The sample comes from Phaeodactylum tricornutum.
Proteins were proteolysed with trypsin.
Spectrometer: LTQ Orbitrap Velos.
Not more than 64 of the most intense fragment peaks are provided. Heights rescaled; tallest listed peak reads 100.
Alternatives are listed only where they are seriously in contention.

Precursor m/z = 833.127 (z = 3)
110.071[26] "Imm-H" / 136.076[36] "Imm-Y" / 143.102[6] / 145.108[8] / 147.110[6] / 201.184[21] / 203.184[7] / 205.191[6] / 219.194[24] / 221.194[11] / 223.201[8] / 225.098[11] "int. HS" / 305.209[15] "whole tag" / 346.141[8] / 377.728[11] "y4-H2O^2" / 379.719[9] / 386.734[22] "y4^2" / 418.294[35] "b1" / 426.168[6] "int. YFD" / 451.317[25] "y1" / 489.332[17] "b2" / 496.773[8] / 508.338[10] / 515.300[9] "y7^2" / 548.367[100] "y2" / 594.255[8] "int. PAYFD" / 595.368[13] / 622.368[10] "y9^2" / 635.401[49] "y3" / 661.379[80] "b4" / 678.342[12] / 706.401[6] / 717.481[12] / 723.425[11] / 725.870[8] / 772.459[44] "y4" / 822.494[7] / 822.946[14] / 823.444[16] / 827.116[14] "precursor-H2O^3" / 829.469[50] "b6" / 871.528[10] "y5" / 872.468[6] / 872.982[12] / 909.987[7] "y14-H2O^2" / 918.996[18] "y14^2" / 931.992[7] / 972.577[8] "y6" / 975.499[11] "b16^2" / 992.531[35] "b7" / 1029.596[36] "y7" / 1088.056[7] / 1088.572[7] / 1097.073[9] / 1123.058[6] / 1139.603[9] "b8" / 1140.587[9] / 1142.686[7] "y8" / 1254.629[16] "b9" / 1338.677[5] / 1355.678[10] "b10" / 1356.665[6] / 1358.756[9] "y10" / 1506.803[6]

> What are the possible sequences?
{"[iTRAQ8plex]-LAGDPAYFDTLGTVHSPK[iTRAQ8plex]": "very high"}